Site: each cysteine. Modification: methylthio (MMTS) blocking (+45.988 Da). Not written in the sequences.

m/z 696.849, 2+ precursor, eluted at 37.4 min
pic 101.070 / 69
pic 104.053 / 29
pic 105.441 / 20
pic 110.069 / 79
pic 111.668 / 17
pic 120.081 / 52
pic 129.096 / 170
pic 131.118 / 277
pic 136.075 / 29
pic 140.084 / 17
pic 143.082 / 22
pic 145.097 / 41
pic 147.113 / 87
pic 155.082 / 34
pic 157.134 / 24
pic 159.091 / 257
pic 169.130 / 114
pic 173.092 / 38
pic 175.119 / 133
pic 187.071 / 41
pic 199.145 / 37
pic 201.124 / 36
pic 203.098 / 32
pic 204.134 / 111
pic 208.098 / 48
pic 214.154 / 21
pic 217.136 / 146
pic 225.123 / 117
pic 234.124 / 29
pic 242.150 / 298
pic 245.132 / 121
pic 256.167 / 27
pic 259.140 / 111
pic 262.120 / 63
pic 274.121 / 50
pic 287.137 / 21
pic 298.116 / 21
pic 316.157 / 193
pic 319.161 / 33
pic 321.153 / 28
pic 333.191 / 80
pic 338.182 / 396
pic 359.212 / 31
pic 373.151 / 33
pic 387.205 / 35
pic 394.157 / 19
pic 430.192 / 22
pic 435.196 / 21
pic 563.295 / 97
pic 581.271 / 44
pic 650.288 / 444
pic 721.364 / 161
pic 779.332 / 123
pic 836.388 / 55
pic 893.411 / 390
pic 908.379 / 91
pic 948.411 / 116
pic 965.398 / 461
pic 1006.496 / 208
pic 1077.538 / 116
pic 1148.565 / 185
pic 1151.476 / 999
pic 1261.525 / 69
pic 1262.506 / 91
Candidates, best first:
* LMAALGDSAPYQR, confident
Formula: C60H97N17O19S
Theoretical neutral mass: 1391.6867 Da
Share of listed intensity explained: 30%
Cleavages seen: 8 of 12
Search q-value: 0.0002
Order not fixed by the main ion series: L1-M2, S8-A9, P10-Q12
Labelled peaks: Imm-Q = 101.070 | Imm-M = 104.053 | Imm-Y = 136.075 | y1 = 175.119 | a2 = 217.136 | internal ALG = 242.150 | b2 = 245.132 | internal AAL = 256.167 | internal MAA = 274.121 | a4 = 359.212 | b4 = 387.205 | y4 = 563.295 | y6 = 721.364 | y7 = 836.388 | y8 = 893.411 | y9 = 1006.496 | y10 = 1077.538 | y11 = 1148.565

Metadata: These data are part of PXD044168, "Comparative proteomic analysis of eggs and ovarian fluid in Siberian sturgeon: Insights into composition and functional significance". Sample origin: Acipenser baerii. Egg proteins extracted in urea/CHAPS lysis buffer; FASP digestion with TCEP/MMTS and trypsin; Evosep One 88 min gradient on C18 AQ column; Orbitrap Exploris 480 data-dependent acquisition, top 40, HCD NCE 30%. Protease for the digest: trypsin. Instrument of acquisition: Orbitrap Exploris 480.